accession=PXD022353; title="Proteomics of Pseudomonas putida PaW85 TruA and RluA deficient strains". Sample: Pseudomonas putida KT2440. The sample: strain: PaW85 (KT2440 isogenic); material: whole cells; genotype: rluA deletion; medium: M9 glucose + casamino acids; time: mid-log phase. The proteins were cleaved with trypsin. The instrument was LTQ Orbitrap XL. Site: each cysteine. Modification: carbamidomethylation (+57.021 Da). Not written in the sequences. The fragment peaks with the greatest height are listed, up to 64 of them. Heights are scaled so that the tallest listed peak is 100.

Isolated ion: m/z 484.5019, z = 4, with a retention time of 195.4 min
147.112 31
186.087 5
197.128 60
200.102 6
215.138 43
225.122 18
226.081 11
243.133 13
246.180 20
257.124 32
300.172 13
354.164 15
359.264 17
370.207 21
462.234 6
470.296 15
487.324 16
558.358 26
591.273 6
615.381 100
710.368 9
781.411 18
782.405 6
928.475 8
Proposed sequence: EIELKDAFENMGAQLVK
Reliability: very strong
Molecular formula: C85H139N21O28S
Precursor mass error: -1.8 ppm
Explained intensity: 81%
Protein match: Chaperonin GroEL (groEL, Q88N55)
Protein positions: 59-75
Protein's organism: Pseudomonas putida
Measured neutral mass: 1933.978 Da
Residues the ladder does not order: E1-I2, L4-M11
Explained peaks:
147.112 y1
200.102 internal AQ
215.138 a2
225.122 b2-H2O
243.133 b2
246.180 y2
257.124 internal GAQ
354.164 b3-H2O
359.264 y3
370.207 internal GAQL
462.234 internal KDAF
470.296 y4-NH3
487.324 y4
558.358 y5
615.381 y6
710.368 b6-H2O
781.411 b7-H2O
782.405 y14^2
928.475 b8-H2O